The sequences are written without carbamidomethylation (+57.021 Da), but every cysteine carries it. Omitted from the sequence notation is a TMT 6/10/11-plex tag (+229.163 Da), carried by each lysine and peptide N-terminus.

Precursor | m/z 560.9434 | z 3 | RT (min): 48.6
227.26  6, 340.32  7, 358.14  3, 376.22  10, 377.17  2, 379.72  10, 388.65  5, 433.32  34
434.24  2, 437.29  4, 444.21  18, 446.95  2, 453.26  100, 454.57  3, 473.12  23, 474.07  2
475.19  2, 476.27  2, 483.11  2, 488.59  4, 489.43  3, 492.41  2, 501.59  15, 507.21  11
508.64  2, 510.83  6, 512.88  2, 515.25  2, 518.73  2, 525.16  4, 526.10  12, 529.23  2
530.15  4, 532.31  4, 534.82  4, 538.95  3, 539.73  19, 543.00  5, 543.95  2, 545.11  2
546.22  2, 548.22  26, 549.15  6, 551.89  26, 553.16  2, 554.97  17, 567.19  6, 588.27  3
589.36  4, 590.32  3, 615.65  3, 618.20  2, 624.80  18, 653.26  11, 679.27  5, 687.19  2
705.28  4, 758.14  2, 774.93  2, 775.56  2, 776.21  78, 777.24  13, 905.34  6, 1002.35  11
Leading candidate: GDSESAPEMDGK
Assignment confidence: 0.99
Mods: only the fixed ones
Elemental formula: C63[13C]8H115N15[15N]2O27S
Theoretical neutral mass: 1679.8078 Da
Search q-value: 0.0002
Residues the ladder does not order: G1-E4
Assignments: y6^2+ (453.26), b6 (776.21), y2 (433.32), y3 (548.22), y6-H2O^2+ (444.21), b10^2+ (624.80), precursor-H2O^3+ (554.97), b8^2+ (501.59), b6 iso1 (777.24), b11^2+ (653.26), b8 (1002.35), b6-H2O^2+ (379.72), y1 (376.22), y6 (905.34), y3 iso1 (549.15), b9^2+ (567.19), y4 (679.27), b6^2+ (388.65), y3-H2O (530.15), y7^2+ (488.59), b7^2+ (437.29), b5 (705.28), y8^2+ (532.31), y1-H2O (358.14), b10-H2O^2+ (615.65), y2 iso1 (434.24), y1 iso1 (377.17), b4 (618.20)

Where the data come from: The sample analysed here came from Mus musculus. For digestion, trypsin was used. The peptide ions were fragmented by CID. Fragments were measured at unit resolution, so match them within 0.5 m/z.